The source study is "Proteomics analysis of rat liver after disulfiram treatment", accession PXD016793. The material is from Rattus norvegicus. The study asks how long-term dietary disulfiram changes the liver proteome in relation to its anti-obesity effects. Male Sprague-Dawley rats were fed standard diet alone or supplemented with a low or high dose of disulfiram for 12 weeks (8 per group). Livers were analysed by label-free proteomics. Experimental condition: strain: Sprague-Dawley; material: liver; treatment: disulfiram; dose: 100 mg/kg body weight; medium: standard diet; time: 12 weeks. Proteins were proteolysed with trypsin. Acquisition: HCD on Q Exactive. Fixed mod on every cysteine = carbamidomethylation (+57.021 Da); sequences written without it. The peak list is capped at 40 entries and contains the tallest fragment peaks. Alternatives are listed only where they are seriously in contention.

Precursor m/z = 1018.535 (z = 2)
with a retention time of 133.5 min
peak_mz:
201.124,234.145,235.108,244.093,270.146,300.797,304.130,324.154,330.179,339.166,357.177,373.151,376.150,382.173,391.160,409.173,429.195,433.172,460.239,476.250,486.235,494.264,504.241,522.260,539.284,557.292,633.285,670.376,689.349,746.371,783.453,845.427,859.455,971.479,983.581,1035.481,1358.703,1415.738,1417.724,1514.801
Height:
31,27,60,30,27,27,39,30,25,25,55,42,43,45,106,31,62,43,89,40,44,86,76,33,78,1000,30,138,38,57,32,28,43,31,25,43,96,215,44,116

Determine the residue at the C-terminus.
It is lysine (K).

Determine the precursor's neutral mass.
The calculation (m/z − 1.00728) × 2 returns 2035.055 Da.

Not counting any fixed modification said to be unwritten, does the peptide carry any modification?
Nope.

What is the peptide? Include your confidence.
FSSSIVGPYDSIILPPESK (firm)

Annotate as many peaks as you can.
201.124 -> SI internal | 234.145 -> y2 | 235.108 -> b2 | 304.130 -> b3-H2O | 324.154 -> PPE internal | 376.150 -> PYD internal | 391.160 -> b4-H2O | 409.173 -> b4 | 433.172 -> GPYD internal | 460.239 -> y4 | 494.264 -> a5 | 504.241 -> b5-H2O | 522.260 -> b5 | 539.284 -> y5-H2O | 557.292 -> y5 | 670.376 -> y6 | 689.349 -> PYDSII internal | 783.453 -> y7 | 983.581 -> y9 | 1035.481 -> b10-H2O | 1358.703 -> y12 | 1415.738 -> y13 | 1514.801 -> y14

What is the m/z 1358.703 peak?
m/z 1358.703 = y12; the last 12 residues (PYDSIILPPESK), charge 1+.

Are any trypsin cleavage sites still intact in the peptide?
None.